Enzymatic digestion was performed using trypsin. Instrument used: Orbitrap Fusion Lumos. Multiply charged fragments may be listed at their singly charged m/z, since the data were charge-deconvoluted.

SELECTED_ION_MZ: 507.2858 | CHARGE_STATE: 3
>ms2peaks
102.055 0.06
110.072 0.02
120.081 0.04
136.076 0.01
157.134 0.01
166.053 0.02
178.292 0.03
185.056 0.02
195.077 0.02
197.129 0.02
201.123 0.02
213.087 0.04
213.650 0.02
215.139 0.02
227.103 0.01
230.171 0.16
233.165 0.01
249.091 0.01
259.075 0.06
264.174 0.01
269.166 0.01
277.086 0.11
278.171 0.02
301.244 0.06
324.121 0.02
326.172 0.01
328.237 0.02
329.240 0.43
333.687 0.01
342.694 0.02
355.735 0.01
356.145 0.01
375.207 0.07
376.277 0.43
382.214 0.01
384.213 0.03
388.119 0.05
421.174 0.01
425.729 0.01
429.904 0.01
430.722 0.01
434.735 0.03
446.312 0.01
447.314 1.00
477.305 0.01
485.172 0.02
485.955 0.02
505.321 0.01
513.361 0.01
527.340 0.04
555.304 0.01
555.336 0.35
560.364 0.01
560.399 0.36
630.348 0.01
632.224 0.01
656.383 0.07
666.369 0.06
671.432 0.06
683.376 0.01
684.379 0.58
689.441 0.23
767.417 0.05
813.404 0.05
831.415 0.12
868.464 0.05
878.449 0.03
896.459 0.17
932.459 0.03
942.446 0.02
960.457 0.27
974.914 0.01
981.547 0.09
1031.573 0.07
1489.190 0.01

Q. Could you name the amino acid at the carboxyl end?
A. K, lysine.

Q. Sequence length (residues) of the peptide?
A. It has 9 residues.

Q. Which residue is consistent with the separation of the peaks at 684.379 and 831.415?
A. Measured gap 147.036 versus residue mass 147.035: a match to methionine (M) with oxidation.

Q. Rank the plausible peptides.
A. (tmt)-VPEEM(ox)ELAK(tmt) (very strong, 99%)

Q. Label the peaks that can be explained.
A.
447.314	y(2)
684.379	b(4)
376.277	y(1)
329.240	b(1)
560.399	y(3)
555.336	b(3)
960.457	b(6)
689.441	y(4)
896.459	b(6)-CH4SO
230.171	tag ion
831.415	b(5)
277.086	int(EM(ox))
656.383	a(4)
259.075	int(EM(ox)-H2O)
671.432	y(4)-H2O
301.244	a(1)
102.055	imm(E)
666.369	b(4)-H2O
813.404	b(5)-H2O
767.417	b(5)-CH4SO
527.340	a(3)
932.459	a(6)
485.955	precursor-CH4SO+++
942.446	b(6)-H2O
227.103	int(PE)
249.091	int(EM(ox)-CO)
632.224	int(PEEM(ox)E)
356.145	int(PEE)